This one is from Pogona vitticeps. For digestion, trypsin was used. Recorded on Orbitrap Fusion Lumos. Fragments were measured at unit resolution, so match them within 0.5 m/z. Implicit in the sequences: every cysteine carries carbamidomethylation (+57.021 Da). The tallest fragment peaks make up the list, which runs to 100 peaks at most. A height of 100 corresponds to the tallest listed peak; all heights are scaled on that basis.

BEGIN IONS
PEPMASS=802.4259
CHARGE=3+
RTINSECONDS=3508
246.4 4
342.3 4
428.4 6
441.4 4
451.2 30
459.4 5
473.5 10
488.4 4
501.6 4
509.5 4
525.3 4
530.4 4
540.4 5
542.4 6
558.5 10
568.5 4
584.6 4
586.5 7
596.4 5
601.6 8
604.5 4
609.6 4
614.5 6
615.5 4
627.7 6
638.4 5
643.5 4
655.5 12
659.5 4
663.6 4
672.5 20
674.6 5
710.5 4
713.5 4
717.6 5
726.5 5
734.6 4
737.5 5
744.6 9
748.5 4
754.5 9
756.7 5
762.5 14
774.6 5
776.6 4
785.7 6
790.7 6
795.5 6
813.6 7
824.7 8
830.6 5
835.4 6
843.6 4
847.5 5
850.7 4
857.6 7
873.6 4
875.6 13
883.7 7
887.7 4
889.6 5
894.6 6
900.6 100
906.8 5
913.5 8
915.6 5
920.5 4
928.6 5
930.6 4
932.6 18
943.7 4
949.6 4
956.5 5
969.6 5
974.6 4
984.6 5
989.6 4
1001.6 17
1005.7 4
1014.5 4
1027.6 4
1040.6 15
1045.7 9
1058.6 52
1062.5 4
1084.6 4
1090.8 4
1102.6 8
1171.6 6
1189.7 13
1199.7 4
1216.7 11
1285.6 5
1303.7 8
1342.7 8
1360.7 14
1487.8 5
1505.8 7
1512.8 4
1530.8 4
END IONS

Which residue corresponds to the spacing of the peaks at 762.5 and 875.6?
Gap 113.1: leucine or isoleucine (L/I), residue mass 113.1.

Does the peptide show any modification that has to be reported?
No, none to report.

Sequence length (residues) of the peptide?
Residue count: 24.

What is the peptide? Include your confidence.
ASKTAVGFIGLGNMGTPMAQNLVK
Est. probability: 0.99

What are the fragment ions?
246.4 → y2
473.5 → y4
601.6 → y5
672.5 → y6
900.6 → y8
451.2 → y8^2
1001.6 → y9
1058.6 → y10
1189.7 → y11
1303.7 → y12
1360.7 → y13
737.5 → y14^2
1530.8 → y15
459.4 → b5
558.5 → b6
762.5 → b8
875.6 → b9
932.6 → b10
1045.7 → b11
1102.6 → b12
1216.7 → b13
674.6 → b14^2
1505.8 → b16
655.5 → y6-NH3
1040.6 → y10-H2O
1171.6 → y11-H2O
1342.7 → y13-H2O
540.4 → b6-H2O
857.6 → b9-H2O
1027.6 → b11-H2O
744.6 → b8-H2O or b16-H2O^2

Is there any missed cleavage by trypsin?
1 left uncut: after K3.

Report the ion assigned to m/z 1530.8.
Peak m/z 1530.8 -> y15: the last 15 residues (GLGNMGTPMAQNLVK), charge 1+.

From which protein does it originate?
3-hydroxyisobutyrate dehydrogenase (HIBADH, A0A6J0SIQ6), residues 34 to 57.

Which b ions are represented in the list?
b5, b6, b8, b9, b10, b11, b12, b13, b14 and b16.